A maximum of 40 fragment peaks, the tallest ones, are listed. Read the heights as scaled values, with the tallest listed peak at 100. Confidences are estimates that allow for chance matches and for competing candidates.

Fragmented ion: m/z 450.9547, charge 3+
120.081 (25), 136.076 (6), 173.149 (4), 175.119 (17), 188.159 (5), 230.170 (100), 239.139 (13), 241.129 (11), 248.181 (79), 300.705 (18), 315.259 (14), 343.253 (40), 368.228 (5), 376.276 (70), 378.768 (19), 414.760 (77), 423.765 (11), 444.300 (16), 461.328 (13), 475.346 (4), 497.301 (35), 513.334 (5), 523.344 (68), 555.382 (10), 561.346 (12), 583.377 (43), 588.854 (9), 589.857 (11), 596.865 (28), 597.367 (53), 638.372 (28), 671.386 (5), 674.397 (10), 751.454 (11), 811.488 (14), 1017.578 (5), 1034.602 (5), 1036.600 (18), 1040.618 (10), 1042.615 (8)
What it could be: {"(tmt)-ITRLDFK(tmt)": 0.99}
Mods: a TMT 6/10/11-plex tag on the N-terminus and a TMT 6/10/11-plex tag on K7
Chemical formula: C57[13C]8H109N13[15N]2O15
Backbone bonds with an ion: 6 of 6
Protein match: Band 4.1-like protein 5 (EPB41L5, Q9HCM4)
Location: 271-277
Organism: Homo sapiens
Order taken from the database: none
Explained peaks: 376.276 is y1+; 523.344 is y2+; 638.372 is y3+; 751.454 is y4+; 343.253 is b1+; 444.300 is b2+; 300.705 is b3++; 414.760 is b5++; 583.377 is b3-NH3+; 811.488 is b5-NH3+; 315.259 is a1+; 120.081 is imm. F; 230.170 is tag ion

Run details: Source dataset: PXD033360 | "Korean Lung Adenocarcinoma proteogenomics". The sample material stems from Homo sapiens. Recorded for this sample: material: lung tissue; clinical group: never-smoker lung adenocarcinoma without EGFR or ALK alteration; extract: tryptic peptides, high-pH reversed-phase fraction, global proteome; fraction: 23. The sample was digested using trypsin. The mass spectrometer used was Q Exactive, with HCD as the fragmentation method.